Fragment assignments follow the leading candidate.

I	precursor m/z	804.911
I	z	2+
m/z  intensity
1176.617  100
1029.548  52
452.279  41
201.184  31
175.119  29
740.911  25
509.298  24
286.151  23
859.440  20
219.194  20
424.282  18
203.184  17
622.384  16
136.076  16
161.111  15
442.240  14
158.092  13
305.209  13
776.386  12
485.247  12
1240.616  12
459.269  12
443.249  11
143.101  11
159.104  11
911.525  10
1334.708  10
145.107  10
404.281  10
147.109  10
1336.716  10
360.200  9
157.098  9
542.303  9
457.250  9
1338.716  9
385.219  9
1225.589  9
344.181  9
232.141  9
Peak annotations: imm. Y 136.08 | y1-NH3 158.09 | y1 175.12 | y2 232.14 | y3 360.20 | a1 424.28 | y4-NH3 442.24 | b1 452.28 | y4 459.27 | b2 509.30 | y5-CH4SO 542.30 | b3 622.38
Best match: (itraq8)-FGLM(ox)AYM(ox)VQGR (0.99)
PTMs: an iTRAQ 8-plex tag on the N-terminus, oxidation on M4 and oxidation on M7
Theoretical neutral mass: 1607.8107 Da
Cleavages seen: 7 of 10

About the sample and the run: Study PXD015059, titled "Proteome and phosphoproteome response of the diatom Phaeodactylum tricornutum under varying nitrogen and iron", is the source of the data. The sample was obtained from Phaeodactylum tricornutum. Sample details: material: cells. The enzyme used for digestion was trypsin. The instrument used was LTQ Orbitrap Velos.